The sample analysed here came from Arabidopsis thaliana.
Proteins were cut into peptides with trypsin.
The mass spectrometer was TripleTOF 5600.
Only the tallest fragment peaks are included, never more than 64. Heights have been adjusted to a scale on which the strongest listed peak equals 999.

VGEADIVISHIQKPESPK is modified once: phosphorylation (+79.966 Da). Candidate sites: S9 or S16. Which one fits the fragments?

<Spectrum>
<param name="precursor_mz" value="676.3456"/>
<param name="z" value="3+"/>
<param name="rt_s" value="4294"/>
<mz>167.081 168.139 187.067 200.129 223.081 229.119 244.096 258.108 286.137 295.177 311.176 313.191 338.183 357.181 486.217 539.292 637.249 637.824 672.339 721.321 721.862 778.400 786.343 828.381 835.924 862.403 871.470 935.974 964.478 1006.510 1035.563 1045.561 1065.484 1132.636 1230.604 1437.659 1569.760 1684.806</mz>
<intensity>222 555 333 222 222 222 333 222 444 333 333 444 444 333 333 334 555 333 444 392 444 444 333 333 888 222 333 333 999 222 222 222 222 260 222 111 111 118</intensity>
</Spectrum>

Ion evidence (y5 at 637.249 and y8 at 1006.510) fits S16, not S9. The modification is placed on S16, which gives VGEADIVISHIQKPES[+79.9663]PK.

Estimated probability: 98%
Explained peaks:
229.119	DI internal
258.108	GEA internal
286.137	b3
313.191	y3-H3PO4
338.183	ISH internal
357.181	b4
539.292	y5-H3PO4
637.249	y5
672.339	y11^2+
721.862	y12^2+
778.400	y13^2+
835.924	y14^2+
935.974	y16^2+
964.478	y17^2+
1006.510	y8
1045.561	y9-H3PO4
1230.604	y10